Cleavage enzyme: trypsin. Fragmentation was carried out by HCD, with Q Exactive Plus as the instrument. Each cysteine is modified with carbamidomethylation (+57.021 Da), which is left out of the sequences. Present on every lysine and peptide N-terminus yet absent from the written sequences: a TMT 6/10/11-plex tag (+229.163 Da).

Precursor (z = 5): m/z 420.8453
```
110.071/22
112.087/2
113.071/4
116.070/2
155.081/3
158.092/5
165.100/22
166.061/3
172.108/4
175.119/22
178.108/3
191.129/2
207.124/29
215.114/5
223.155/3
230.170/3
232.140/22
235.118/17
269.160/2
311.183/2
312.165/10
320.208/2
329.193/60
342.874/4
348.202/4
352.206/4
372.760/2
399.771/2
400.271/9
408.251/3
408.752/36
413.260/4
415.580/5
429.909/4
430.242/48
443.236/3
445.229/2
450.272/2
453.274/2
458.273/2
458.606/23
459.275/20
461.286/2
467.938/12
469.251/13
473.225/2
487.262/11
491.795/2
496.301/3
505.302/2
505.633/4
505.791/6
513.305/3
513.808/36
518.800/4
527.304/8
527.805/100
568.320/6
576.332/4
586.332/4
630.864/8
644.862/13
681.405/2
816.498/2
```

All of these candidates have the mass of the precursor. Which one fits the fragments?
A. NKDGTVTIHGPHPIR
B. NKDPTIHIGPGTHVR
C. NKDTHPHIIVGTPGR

C: NKDTHPHIIVGTPGR.

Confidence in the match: 99%
Peaks accounted for: 110.07: imm H | 112.09: imm R-NH3 | 155.08: PG internal | 158.09: y1-NH3 | 165.10: y3²⁺ | 175.12: y1 | 207.12: HP-CO internal | 215.11: y2-NH3 | 230.17: cleaved tag | 232.14: y2 | 235.12: HP internal | 311.18: y3-H2O | 312.17: y3-NH3 | 329.19: y3 | 348.20: PHI internal | 352.21: b5³⁺ | 408.75: b3²⁺ | 430.24: y4 | 450.27: b4-H2O²⁺ | 459.28: b4²⁺ | 461.29: PHII internal | 467.94: b8³⁺ | 469.25: y5-H2O | 473.23: THPH internal | 487.26: y5 | 505.63: b9³⁺ | 518.80: b5-H2O²⁺ | 527.81: b5²⁺ | 568.32: y6-H2O | 576.33: b6²⁺ | 586.33: y6 | 644.86: b7²⁺ | 681.41: y7-H2O | 816.50: b3